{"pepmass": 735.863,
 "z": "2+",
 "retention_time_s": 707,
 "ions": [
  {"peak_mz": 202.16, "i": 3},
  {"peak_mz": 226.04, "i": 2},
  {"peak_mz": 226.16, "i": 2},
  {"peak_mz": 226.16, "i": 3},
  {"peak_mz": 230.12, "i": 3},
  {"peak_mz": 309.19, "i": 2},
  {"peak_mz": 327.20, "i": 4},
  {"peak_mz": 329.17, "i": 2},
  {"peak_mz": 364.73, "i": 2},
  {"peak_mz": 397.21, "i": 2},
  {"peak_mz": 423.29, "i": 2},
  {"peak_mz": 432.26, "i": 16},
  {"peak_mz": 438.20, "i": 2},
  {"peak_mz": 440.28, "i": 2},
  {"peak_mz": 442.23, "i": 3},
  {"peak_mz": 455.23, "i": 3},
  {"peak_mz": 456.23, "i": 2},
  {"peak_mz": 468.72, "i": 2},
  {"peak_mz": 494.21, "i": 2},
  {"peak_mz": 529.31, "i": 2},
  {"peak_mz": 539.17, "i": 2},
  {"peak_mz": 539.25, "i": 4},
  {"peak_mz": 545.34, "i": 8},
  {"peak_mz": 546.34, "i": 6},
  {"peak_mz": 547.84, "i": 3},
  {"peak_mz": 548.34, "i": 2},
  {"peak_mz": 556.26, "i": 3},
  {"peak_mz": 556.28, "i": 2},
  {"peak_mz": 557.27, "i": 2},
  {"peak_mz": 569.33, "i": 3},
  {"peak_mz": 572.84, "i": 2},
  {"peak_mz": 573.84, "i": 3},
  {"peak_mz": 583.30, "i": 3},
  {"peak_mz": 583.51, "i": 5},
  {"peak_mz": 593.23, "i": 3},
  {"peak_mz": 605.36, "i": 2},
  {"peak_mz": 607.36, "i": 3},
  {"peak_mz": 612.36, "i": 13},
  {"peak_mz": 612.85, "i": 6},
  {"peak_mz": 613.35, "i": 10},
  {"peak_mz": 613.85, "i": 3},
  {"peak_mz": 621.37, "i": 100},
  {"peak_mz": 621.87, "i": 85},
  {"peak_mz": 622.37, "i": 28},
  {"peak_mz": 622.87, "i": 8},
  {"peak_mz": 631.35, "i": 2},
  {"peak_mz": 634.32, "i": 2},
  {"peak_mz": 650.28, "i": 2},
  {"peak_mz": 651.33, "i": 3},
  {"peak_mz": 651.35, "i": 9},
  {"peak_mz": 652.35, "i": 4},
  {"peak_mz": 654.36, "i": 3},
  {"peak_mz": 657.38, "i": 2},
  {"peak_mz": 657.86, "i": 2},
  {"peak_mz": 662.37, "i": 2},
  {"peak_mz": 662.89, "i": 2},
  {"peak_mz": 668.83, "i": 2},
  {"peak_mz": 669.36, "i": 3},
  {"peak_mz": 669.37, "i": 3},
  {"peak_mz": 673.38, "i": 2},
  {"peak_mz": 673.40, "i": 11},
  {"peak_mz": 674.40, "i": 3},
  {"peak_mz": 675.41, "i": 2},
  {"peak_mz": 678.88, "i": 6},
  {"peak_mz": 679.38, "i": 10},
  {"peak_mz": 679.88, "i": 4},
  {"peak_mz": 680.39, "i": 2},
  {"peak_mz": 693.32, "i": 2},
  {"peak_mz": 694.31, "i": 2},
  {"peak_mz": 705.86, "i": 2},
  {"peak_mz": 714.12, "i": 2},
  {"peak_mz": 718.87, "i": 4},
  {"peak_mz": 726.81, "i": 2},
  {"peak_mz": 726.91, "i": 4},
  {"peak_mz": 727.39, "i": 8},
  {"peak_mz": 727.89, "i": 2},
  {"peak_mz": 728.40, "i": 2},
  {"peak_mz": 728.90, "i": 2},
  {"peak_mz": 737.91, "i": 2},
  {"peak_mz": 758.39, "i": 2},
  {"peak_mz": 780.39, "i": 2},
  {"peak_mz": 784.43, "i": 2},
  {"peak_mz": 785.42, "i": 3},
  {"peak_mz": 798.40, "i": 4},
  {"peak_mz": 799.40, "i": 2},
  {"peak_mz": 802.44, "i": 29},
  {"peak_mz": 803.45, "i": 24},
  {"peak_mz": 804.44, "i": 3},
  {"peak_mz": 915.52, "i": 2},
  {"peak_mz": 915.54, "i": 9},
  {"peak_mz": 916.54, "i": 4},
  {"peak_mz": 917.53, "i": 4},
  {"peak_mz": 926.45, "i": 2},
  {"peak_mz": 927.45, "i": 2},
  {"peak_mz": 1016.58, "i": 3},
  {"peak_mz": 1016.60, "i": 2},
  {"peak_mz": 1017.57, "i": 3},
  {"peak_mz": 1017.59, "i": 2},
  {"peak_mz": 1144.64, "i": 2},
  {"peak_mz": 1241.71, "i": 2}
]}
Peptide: NDPQTIEQLRQE (99%)
Modifications: none | Elemental formula: C60H99N19O24 | Calculated monoisotopic mass: 1469.7110 Da | Explained intensity: 43% | Protein match: GTP-binding protein RHO1 (RHO1, P06780) | Residues: 128-139 | Species: Saccharomyces cerevisiae | Observed mass: 1469.711 Da | Stretches of unproven order: R10-E12
Peaks accounted for: [(621.37, "y10^2"), (802.44, "y6"), (432.26, "y3"), (612.36, "y10-H2O^2"), (673.40, "y5"), (915.54, "y7"), (651.35, "b6-H2O"), (545.34, "y4"), (678.88, "y11^2"), (726.91, "prec-H2O^2"), (327.20, "b3"), (539.25, "b5-NH3"), (798.40, "b7"), (916.54, "y7+i"), (202.16, "a2"), (669.36, "b6"), (556.26, "b5"), (674.40, "y5+i"), (230.12, "b2"), (1016.58, "y8"), (455.23, "b4"), (785.42, "y6-NH3"), (1144.64, "y9"), (799.40, "b7+i")]

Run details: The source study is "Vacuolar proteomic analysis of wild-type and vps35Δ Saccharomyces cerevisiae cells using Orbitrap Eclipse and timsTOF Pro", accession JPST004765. Sample from Saccharomyces cerevisiae. Digestion of the proteins employed trypsin. Fragments were measured at unit resolution, so match them within 0.5 m/z.